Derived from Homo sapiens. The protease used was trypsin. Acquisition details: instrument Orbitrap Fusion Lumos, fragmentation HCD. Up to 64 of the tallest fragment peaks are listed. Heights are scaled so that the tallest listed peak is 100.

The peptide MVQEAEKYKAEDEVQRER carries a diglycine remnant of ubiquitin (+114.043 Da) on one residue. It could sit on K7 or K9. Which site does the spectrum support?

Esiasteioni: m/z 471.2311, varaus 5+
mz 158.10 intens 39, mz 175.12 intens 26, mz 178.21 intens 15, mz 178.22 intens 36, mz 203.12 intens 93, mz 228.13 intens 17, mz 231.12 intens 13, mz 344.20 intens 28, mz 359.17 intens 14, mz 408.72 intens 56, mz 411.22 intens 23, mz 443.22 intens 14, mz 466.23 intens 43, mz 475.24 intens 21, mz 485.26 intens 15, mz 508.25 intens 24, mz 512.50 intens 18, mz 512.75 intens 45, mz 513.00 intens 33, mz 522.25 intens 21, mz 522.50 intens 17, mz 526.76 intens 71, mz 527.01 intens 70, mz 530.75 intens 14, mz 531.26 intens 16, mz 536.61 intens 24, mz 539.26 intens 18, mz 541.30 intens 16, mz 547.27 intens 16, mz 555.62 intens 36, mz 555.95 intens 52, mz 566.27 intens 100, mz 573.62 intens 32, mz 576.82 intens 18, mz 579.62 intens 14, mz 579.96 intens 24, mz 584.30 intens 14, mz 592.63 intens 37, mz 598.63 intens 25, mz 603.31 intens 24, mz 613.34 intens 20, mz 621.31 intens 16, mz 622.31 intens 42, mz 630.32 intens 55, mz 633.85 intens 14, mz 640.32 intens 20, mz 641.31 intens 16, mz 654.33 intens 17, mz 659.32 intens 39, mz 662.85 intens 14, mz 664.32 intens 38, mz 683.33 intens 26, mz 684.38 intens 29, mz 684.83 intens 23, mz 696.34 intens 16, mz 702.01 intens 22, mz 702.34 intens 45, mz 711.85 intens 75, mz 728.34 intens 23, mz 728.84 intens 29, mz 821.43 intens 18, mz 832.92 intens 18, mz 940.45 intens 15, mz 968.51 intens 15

Result: site K7, MVQEAEK[GG]YKAEDEVQRER. The assignment to K7 agrees with y10++ at 630.32 and y11++ at 711.85, while the assignment to K9 does not.

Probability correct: 0.99
Ion assignments:
m/z 566.27: y9++
m/z 203.12: a2+
m/z 711.85: y11++
m/z 408.72: y6++
m/z 630.32: y10++
m/z 555.95: y12+++ 13C
m/z 702.34: b11-H2O++
m/z 466.23: y7++
m/z 622.31: y14+++
m/z 555.62: y12+++
m/z 344.20: y5++
m/z 175.12: y1+
m/z 598.63: y13+++
m/z 832.92: y12++
m/z 531.26: y8++ 13C
m/z 621.31: y10-H2O++
m/z 443.22: internal AEK[GG]
m/z 530.75: y8++
m/z 359.17: b3+
m/z 231.12: b2+